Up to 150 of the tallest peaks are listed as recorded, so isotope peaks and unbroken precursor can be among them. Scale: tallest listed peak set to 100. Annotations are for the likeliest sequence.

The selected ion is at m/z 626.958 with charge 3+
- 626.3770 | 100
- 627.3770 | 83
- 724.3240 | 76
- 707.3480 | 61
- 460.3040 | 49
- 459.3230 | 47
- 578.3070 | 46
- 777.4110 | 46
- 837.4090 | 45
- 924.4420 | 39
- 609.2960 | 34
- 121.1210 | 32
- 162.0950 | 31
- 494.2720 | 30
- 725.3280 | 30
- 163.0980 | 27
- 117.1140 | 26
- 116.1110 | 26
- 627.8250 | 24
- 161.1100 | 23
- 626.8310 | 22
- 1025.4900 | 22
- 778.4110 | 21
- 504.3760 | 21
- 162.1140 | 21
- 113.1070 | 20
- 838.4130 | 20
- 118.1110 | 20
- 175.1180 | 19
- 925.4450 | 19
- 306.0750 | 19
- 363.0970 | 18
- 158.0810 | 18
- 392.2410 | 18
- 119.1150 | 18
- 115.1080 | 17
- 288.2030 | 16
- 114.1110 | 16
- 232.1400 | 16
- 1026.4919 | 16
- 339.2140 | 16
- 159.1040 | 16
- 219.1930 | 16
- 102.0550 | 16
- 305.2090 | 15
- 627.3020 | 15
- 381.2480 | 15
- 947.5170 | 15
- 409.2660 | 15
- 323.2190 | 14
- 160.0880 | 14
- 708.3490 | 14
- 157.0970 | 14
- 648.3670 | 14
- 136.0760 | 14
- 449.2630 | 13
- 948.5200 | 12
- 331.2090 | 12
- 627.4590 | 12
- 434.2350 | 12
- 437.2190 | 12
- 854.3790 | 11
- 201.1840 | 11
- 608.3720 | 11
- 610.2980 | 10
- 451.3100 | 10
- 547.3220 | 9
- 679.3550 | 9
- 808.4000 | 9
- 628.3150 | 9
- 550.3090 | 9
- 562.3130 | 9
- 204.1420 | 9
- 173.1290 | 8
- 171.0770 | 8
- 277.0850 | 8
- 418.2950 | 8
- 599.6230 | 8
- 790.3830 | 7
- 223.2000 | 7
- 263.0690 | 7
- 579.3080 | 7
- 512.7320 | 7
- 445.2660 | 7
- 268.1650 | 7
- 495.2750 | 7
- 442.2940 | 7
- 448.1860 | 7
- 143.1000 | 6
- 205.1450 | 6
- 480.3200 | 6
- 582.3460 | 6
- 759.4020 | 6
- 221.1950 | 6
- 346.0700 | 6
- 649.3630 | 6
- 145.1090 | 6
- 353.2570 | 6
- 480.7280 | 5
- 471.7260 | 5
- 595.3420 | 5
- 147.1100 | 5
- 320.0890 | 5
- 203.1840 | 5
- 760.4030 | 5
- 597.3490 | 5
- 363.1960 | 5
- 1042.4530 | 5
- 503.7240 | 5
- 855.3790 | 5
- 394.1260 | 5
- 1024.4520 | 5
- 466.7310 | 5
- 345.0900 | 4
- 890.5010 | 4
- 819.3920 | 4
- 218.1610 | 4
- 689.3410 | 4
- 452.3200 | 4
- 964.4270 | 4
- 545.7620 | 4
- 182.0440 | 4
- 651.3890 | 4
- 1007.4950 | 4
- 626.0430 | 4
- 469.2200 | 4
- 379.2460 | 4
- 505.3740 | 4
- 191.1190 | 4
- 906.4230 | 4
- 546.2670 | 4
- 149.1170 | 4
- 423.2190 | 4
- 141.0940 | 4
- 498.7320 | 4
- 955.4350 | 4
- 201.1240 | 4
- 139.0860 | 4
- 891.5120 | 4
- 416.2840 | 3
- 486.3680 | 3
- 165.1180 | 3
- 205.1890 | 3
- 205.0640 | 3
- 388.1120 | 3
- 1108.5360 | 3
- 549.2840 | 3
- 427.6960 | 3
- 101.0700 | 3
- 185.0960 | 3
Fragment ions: 102.0550 -> immonium E, 113.1070 -> reporter ion, 114.1110 -> reporter ion, 115.1080 -> reporter ion, 116.1110 -> reporter ion, 117.1140 -> reporter ion, 118.1110 -> reporter ion, 119.1150 -> reporter ion, 121.1210 -> reporter ion, 136.0760 -> immonium Y, 175.1180 -> y1, 232.1400 -> y2, 305.2090 -> tag ion, 331.2090 -> y3, 392.2410 -> b1, 394.1260 -> int DDY, 449.2630 -> b2, 494.2720 -> y4, 495.2750 -> y4 13C, 550.3090 -> a3, 578.3070 -> b3, 579.3080 -> b3 13C, 609.2960 -> y5, 610.2980 -> y5 13C, 679.3550 -> a4, 689.3410 -> b4-18, 707.3480 -> b4, 708.3490 -> b4 13C, 724.3240 -> y6, 725.3280 -> y6 13C, 790.3830 -> b5-64, 819.3920 -> y7-18, 837.4090 -> y7, 838.4130 -> y7 13C, 854.3790 -> b5, 855.3790 -> b5 13C, 906.4230 -> y8-18, 924.4420 -> y8, 925.4450 -> y8 13C, 955.4350 -> b6, 1024.4520 -> b7-18, 1025.4900 -> y9, 1026.4919 -> y9 13C, 1042.4530 -> b7
Top hit: [+304.2054]-SGEEM[+15.9949]TSLDDYVGR
Reliability: secure
Elemental formula: C70[13C]7H123N20[15N]O31S | Bonds covered: 13 of 13 | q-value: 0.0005 | Organism: Phaeodactylum tricornutum

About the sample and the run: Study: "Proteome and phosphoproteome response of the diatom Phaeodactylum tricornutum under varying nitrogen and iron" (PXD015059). The specimen is from Phaeodactylum tricornutum. The sample: material: cells. The peptides result from digestion with trypsin. Instrument for these spectra: LTQ Orbitrap Velos.